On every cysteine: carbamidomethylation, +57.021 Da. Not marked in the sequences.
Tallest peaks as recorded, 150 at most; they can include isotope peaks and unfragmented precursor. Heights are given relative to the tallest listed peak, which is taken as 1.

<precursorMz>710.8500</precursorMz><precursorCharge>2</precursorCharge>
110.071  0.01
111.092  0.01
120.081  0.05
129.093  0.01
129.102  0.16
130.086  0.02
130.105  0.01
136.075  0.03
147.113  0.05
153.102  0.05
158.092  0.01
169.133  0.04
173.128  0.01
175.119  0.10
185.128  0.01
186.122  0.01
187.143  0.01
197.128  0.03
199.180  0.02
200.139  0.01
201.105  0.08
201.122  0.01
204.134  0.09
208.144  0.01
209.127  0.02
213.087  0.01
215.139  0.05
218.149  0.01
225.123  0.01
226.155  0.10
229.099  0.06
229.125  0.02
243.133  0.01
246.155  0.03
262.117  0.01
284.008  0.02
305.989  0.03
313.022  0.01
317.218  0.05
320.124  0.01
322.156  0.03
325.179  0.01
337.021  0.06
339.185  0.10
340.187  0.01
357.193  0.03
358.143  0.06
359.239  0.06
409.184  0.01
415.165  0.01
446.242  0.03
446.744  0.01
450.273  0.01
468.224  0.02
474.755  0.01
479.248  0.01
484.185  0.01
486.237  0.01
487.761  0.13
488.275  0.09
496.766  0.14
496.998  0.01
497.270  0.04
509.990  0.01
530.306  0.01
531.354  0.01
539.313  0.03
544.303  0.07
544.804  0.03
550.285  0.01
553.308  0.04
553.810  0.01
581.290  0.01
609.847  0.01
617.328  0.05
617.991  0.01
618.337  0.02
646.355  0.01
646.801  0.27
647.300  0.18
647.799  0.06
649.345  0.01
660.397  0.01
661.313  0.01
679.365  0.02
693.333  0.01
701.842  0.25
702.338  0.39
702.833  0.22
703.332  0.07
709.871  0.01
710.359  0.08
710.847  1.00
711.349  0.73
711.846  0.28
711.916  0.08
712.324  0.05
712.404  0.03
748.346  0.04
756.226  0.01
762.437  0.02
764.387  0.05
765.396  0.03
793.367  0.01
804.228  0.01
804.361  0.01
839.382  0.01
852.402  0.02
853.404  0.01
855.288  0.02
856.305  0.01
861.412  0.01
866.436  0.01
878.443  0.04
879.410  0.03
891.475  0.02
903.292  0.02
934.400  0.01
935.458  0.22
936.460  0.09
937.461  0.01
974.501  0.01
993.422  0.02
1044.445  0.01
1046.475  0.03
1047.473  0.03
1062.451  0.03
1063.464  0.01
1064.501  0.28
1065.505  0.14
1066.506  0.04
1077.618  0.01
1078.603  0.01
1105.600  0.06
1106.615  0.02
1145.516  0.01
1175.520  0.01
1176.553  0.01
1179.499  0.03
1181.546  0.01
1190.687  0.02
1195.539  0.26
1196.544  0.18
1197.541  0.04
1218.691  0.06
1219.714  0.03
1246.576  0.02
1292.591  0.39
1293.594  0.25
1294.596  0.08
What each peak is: 120.08 immonium F, 158.09 y1-NH3, 175.12 y1, 185.13 int(IA), 201.11 int(PM-CO), 208.14 b2-H2O, 209.13 b2-NH3, 215.14 int(EI-CO), 225.12 int(EI-H2O), 226.16 b2, 229.10 int(PM), 229.13 y2-NH3, 243.13 int(EI), 246.16 y2, 262.12 int(NF), 339.19 b3-H2O, 340.19 b3-H2O 13C, 357.19 b3, 358.14 int(PME), 359.24 y3, 415.17 int(PMEG), 468.22 y8++, 486.24 b4, 488.28 y4, 617.33 y5, 646.80 y11++, 647.30 y11++ 13C, 647.80 y11++ 13C2, 701.84 parent-H2O++, 702.34 parent-NH3++, 710.85 parent++, 711.35 parent++ 13C, 711.85 parent++ 13C2, 764.39 y6, 765.40 y6 13C, 804.36 b7, 861.41 y7-NH3, 878.44 y7, 935.46 y8, 936.46 y8 13C, 937.46 y8 13C2, 1044.45 b9-H2O, 1046.48 y9-H2O, 1047.47 y9-NH3, 1062.45 b9, 1064.50 y9, 1065.51 y9 13C, 1066.51 y9 13C2, 1175.52 b10, 1195.54 y10, 1196.54 y10 13C, 1197.54 y10 13C2, 1246.58 b11, 1292.59 y11, 1293.59 y11 13C, 1294.60 y11 13C2
Peptide call: KPMEGNFEEIAR
ID confidence: 99%
Modified residues: none
Chemical formula: C61H97N17O20S
Monoisotopic mass: 1419.6816 Da
Share of listed intensity explained: 71%
Protein: DNA damage-binding protein 1 (DDB1, Q16531)
Location: 936-947
Measured neutral mass: 1419.685 Da
Residues the ladder does not order: none

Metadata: Sample source (organism): Homo sapiens. The fragments were produced by HCD.